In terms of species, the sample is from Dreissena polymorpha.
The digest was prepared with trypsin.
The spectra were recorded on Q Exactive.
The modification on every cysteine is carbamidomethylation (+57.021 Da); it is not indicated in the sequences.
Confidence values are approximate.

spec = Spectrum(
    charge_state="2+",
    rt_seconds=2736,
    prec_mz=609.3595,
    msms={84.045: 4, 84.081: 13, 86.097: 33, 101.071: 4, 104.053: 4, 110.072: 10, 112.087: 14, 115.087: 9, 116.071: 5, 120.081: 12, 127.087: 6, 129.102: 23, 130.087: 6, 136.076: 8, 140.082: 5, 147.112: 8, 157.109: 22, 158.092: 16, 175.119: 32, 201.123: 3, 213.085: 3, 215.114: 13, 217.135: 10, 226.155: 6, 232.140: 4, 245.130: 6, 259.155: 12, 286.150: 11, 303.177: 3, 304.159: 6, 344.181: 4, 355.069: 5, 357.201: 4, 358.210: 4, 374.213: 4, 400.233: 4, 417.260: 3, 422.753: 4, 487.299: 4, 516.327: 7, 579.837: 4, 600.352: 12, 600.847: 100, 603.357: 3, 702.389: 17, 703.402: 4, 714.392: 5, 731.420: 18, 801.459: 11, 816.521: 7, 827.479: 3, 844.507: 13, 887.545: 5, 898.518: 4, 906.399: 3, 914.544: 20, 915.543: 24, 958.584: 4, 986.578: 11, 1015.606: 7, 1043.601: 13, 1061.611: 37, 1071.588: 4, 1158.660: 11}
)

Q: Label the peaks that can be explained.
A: Imm-Q-NH3 84.05 | Imm-L/I 86.10 | Imm-Q 101.07 | Imm-R-NH3 112.09 | Imm-F 120.08 | y1-H2O 157.11 | y1-NH3 158.09 | y1 175.12 | y2-NH3 215.11 | y2 232.14 | y3-NH3 286.15 | y3 303.18 | y4 374.21 | b3-NH3 400.23 | b3 417.26 | b7^2 422.75 | y5 487.30 | b4 516.33 | prec-H2O^2 600.35 | prec-NH3^2 600.85 | b5 603.36 | y7 702.39 | b6-NH3 714.39 | b6 731.42 | y8 801.46 | b7-NH3 827.48 | b7 844.51 | a8 887.55 | b8-NH3 898.52 | y9 914.54 | b8 915.54 | a9 958.58 | b9 986.58 | a10 1015.61 | b10 1043.60 | y10 1061.61

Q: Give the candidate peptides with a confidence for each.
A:
#1 RFLVSQLAAGR (99%)